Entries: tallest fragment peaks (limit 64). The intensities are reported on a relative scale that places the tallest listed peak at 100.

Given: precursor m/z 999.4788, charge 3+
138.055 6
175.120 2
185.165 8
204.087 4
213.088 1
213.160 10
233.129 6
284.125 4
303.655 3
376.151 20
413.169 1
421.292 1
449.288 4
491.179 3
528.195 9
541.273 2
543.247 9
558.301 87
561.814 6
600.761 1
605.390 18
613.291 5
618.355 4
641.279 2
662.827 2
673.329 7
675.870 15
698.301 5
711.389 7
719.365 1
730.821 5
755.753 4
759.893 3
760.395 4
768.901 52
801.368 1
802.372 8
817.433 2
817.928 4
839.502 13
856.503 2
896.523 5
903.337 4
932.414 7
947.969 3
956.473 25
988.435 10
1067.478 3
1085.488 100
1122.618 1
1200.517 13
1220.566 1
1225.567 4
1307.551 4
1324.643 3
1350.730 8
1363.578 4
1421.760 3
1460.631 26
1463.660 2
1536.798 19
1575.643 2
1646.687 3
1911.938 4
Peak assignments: {"y1 +R": 175.120, "y5": 558.301, "y6 +D": 673.329, "y7 +E": 802.372, "y9 +GE": 988.435, "y10 +P": 1085.488, "y10++": 543.247, "y11 +D": 1200.517, "y11++": 600.761, "y12 +Y": 1363.578, "y13 +P": 1460.631, "y13++": 730.821, "y15 +AD": 1646.687, "b2 +VL": 213.160, "b4 +VH": 449.288, "b5 +R": 605.390, "b7 +PH": 839.502, "b8 +G": 896.523, "b10 +PE": 1122.618, "b10++": 561.814, "b11++ +L": 618.355, "b12 +D": 1350.730, "b12++": 675.870, "b13 +A": 1421.760, "b13++": 711.389, "b14 +D": 1536.798, "b14++": 768.901, "b15++ +P": 817.433, "b17 +YD": 1911.938, "b17++": 956.473, "y5-NH3": 541.273, "y10-H2O": 1067.478, "b14-H2O++": 759.893, "b14-NH3++": 760.395, "b17-NH3++": 947.969, "a2": 185.165, "a4": 421.292, "DP internal": 213.088, "GPE internal": 284.125, "DPY internal": 376.151, "PGEE internal": 413.169, "DPYD internal": 491.179, "PGEED internal": 528.195, "PELDAD internal": 641.279, "b15++ isotope": 817.928}
Likeliest peptide: VLVHRPHGPELDADPYDPGEEDPAQSR
Match confidence: 99%
PTMs: none
Monoisotopic mass: 2995.4060 Da
Error: +2.8 ppm
Explained intensity: 89%
Bonds covered: 18 of 26
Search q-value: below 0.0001
Source protein: Nucleolar complex protein 4 homolog (NOC4L, Q9BVI4)
Location: 403-429
Protein's organism: Homo sapiens
Precursor neutral mass: 2995.415 Da

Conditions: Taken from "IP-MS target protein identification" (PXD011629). The sample: material: SDS-PAGE gel band of immunoprecipitate; treatment: immunoprecipitation with monoclonal antibody; extract: antibody pull-down, in-gel digest. Proteins were subjected to digestion with trypsin. Method used for fragmentation: HCD.